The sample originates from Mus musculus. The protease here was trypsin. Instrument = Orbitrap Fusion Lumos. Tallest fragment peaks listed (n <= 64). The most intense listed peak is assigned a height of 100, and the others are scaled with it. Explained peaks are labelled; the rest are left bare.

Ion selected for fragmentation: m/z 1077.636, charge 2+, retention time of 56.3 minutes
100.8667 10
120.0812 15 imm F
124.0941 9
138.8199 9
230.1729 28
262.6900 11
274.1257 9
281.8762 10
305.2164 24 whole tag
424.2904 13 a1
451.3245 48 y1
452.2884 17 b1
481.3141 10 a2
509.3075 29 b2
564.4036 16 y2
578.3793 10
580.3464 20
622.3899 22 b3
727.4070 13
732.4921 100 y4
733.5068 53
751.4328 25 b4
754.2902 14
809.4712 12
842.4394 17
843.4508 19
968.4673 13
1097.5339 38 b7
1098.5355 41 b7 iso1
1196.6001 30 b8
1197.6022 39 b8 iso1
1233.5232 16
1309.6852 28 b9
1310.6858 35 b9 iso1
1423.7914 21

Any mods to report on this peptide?
Yes. Reportable: a TMTpro tag on the N-terminus, carbamidomethylation on C6 and a TMTpro tag on K14.

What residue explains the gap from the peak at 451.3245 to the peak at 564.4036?
Observed 113.0791, residue mass 113.0841, matched to leucine or isoleucine (L/I).

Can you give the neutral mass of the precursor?
The calculation (m/z − 1.00728) × 2 returns 2153.257 Da.

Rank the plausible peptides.
(tmtpro)-FGLEGC(cam)EVLIPALK(tmtpro)
How sure: high, 99%

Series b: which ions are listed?
b1, b2, b3, b4, b7, b8 and b9.